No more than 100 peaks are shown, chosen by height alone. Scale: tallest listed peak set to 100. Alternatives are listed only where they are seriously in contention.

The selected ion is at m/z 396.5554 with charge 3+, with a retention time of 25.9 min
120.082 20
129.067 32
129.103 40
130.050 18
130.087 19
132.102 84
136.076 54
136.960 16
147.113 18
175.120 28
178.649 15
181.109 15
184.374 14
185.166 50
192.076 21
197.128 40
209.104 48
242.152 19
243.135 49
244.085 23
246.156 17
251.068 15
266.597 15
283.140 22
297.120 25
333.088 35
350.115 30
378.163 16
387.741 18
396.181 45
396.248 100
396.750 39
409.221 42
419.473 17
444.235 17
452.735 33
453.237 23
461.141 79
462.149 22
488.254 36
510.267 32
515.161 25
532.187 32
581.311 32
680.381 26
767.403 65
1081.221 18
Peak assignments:
175.120 → y1
246.156 → y2
409.221 → y3
510.267 → y4
581.311 → y5
680.381 → y6
767.403 → y7
452.735 → y8^2
488.254 → y9^2
185.166 → a2
136.076 → immonium Y
453.237 → y8^2 M+1
Possible sequences:
1) LVAHSVATYAR [99%]
Chemical formula: C53H86N16O15
Error: -1.2 ppm
Explained intensity: 29%
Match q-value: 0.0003
Protein match: Peptide hydrolase (AO090012000110, Q2UDM9)
Protein positions: 463-473
Observed mass: 1186.644 Da
Residues whose order the peaks leave open: L1-V2

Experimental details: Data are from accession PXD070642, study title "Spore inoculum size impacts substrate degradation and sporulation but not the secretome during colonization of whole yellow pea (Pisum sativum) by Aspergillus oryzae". Species in the dataset: Lathyrus oleraceus and Aspergillus oryzae RIB40. Sample conditions: material: aqueous extract of colonized pea; time: 7 days; medium: whole yellow pea (solid-state fermentation). Digestion was done with trypsin. Tandem mass spectra were obtained on Orbitrap Exploris 480.